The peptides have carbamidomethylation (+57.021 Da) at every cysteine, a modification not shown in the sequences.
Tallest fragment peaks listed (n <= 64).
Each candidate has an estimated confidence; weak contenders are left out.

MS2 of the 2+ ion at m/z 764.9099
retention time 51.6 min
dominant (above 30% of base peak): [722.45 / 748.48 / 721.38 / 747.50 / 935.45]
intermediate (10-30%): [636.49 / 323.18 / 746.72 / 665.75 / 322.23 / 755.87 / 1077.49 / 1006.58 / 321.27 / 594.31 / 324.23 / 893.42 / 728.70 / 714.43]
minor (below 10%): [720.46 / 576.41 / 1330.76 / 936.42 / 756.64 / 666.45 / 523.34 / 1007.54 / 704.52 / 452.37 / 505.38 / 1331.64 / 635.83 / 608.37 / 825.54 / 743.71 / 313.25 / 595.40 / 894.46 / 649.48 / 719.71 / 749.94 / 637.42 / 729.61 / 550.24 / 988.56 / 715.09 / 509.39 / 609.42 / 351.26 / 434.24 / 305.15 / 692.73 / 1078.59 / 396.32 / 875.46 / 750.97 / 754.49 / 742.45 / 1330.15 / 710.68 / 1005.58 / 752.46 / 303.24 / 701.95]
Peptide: TPPGVAAPSDPLLCK(+6.02) (0.99)
Molecular formula: C61[13C]6H111N17O21S
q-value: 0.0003
Protein's organism: Mus musculus
Order not shown by the fragments: P3-V5, P8-D10, P11-L13, C14-K15
Interpreted peaks: 313.25 is y2, 434.24 is b5-H2O, 452.37 is b5, 505.38 is b6-H2O, 523.34 is b6, 576.41 is b7-H2O, 594.31 is b7, 595.40 is b7 iso1, 636.49 is y5, 637.42 is y5 iso1, 665.75 is y13(2+), 714.43 is y14(2+), 755.87 is precursor-H2O(2+), 875.46 is b10-H2O, 893.42 is b10, 894.46 is b10 iso1, 935.45 is y8, 936.42 is y8 iso1, 988.56 is y9-H2O, 1006.58 is y9, 1007.54 is y9 iso1, 1077.49 is y10, 1078.59 is y10 iso1, 1330.76 is y13, 1331.64 is y13 iso1

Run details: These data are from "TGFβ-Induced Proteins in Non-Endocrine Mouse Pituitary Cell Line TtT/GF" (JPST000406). Species of origin: Mus musculus. For digestion, trypsin was used. Instrument used: LTQ Orbitrap. The fragment scans are low resolution (about ±0.5 m/z).